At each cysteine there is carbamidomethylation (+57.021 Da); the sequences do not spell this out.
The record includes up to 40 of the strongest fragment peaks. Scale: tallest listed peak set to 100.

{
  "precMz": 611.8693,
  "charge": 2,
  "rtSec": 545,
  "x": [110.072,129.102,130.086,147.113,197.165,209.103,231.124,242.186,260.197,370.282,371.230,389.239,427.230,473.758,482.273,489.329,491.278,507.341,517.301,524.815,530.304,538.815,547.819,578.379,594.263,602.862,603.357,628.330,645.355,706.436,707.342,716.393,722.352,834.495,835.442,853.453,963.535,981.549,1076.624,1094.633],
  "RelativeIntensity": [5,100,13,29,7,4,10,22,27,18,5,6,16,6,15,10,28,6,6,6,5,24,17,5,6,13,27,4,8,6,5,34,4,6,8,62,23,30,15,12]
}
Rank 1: KLKHAQQELK 0.99
Mods: none | Theoretical neutral mass: 1221.7194 Da | Mass error: +3.8 ppm | Bonds covered: 9 of 9 | Source protein: Structural maintenance of chromosomes protein 2 (SMC2, O95347) | Protein positions: 422-431 | Organism: Homo sapiens
Labelled peaks: {"imm H": 110.07, "y1-H2O": 129.10, "y1-NH3": 130.09, "y1": 147.11, "int. HA": 209.10, "b2": 242.19, "y2": 260.20, "b3": 370.28, "y3-H2O": 371.23, "y3": 389.24, "y7 2+": 427.23, "b8-NH3 2+": 473.76, "b8 2+": 482.27, "b4-H2O": 489.33, "y8 2+": 491.28, "b4": 507.34, "y4": 517.30, "b9-NH3 2+": 530.30, "b9 2+": 538.82, "y9 2+": 547.82, "b5": 578.38, "parent-H2O 2+": 602.86, "parent-NH3 2+": 603.36, "y5-NH3": 628.33, "y5": 645.36, "b6": 706.44, "y6": 716.39, "b7": 834.50, "y7-H2O": 835.44, "y7": 853.45, "b8": 963.54, "y8": 981.55, "b9": 1076.62, "y9": 1094.63}

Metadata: Species: Homo sapiens. Sample conditions: strain: SUP-B15; material: cells; extract: HLA class I bound peptides (immunoprecipitation); method: Q Exactive. The technique used to fragment the peptides was HCD.